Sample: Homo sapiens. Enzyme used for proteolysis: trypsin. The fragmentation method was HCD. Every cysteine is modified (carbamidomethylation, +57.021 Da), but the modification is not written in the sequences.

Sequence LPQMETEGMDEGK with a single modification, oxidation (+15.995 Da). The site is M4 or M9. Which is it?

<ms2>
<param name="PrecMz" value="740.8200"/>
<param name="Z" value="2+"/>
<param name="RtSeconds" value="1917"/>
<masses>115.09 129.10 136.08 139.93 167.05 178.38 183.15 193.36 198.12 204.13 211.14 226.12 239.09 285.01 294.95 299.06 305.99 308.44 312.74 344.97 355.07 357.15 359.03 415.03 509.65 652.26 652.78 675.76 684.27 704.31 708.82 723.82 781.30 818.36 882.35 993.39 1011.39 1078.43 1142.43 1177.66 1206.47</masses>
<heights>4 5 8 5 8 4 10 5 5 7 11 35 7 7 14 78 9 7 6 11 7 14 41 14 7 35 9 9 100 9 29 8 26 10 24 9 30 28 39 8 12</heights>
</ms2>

Agreement with y6+ at 652.26, y7+ at 781.30 and y9+ at 1011.39 is found for M9 but not for M4. Modified at M9: LPQMETEGM[+15.9949]DEGK.

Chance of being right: 0.90
Ion assignments: 684.27 = y12++ | 1142.43 = y10+ | 226.12 = internal PQ | 652.26 = y6+ | 1011.39 = y9+ | 708.82 = precursor-CH4SO++ | 1078.43 = y10-CH4SO+ | 781.30 = y7+ | 882.35 = y8+ | 357.15 = internal PQM | 211.14 = b2+ | 183.15 = a2+ | 675.76 = y12-NH3++ | 993.39 = y9-H2O+ | 204.13 = y2+ | 129.10 = y1-H2O+ | 198.12 = internal PQ-CO